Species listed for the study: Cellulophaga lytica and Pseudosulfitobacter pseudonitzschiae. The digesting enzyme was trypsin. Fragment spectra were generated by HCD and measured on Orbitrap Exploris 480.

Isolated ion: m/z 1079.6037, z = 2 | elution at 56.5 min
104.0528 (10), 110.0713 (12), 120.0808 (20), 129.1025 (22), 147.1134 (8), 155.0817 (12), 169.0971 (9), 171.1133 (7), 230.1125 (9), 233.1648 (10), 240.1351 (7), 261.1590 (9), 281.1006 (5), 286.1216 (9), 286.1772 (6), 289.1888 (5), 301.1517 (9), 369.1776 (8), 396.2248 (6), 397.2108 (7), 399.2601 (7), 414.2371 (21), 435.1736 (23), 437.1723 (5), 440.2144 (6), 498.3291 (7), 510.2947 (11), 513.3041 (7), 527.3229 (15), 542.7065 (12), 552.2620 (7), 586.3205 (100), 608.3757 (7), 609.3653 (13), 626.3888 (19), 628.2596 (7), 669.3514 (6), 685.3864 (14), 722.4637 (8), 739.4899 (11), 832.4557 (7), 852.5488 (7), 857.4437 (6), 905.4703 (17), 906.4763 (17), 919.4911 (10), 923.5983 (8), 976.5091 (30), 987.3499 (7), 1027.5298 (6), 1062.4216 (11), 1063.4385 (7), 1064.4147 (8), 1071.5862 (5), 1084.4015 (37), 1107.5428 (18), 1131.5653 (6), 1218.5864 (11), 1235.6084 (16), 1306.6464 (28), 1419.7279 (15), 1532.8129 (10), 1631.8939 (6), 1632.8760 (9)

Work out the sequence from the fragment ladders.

The precursor appears at m/z 1079.6037 with charge 2+; its neutral mass is 2157.193 Da.

y series, C-terminal residue first, counted from water plus a proton (19.018):
y1 147.1134: +128.0956 = K
y3 289.1888: +142.0754 = a gap consistent with A + A
y(n) 586.3205: +297.1317 = an open gap
y(n) 685.3864: +99.0659 = V
y(n) 832.4557: +147.0693 = F
y(n) 919.4911: +87.0354 = S
y(n) 976.5091: +57.0180 = G
y(n) 1107.5428: +131.0337 = M
y(n) 1235.6084: +128.0656 = Q
y(n) 1306.6464: +71.0380 = A
y(n) 1419.7279: +113.0815 = L/I
y(n) 1532.8129: +113.0850 = L/I
y(n) 1631.8939: +99.0810 = V
From the last y ion up to MH+: 526.31 = an open gap

b series, read from the N-terminus, starting from a proton (1.007):
b2 230.1125: +229.1052 = a gap that may be Q + T (this step gives no order)
b3 301.1517: +71.0392 = A
b4 414.2371: +113.0854 = L/I
b5 527.3229: +113.0858 = L/I
b6 626.3888: +99.0659 = V
b8 852.5488: +226.1600 = a gap consistent with L/I + L/I
b9 923.5983: +71.0495 = A

Partial sequence: {229.1052}ALLVLLAQMGSFV{297.1317}{142.0754}K. L = Leu or Ile.

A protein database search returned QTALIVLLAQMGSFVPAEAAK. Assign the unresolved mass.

QT weighs 229.106, for the gap of 229.1052.
PAE weighs 297.132, for the gap of 297.1317.
AA weighs 142.074, for the gap of 142.0754.
The whole peptide comes to 2157.187 Da, against 2157.193 measured.

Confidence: firm, 99%
Fragment ions: 104.05 = immonium M | 120.08 = immonium F | 129.10 = y1-H2O+ | 147.11 = y1+ | 169.10 = PA internal | 230.11 = b2+ | 286.18 = TAL internal | 289.19 = y3+ | 301.15 = b3+ | 369.18 = PAEA internal | 396.22 = b4-H2O+ | 397.21 = b4-NH3+ | 399.26 = TALI internal | 414.24 = b4+ | 440.21 = PAEAA internal | 510.29 = b5-NH3+ | 527.32 = b5+ | 586.32 = y6+ | 608.38 = b6-H2O+ | 609.37 = b6-NH3+ | 626.39 = b6+ | 685.39 = y7+ | 832.46 = y8+ | 852.55 = b8+ | 919.49 = y9+ | 923.60 = b9+ | 976.51 = y10+ | 1107.54 = y11+ | 1218.59 = y12-NH3+ | 1235.61 = y12+ | 1306.65 = y13+ | 1419.73 = y14+ | 1532.81 = y15+ | 1631.89 = y16+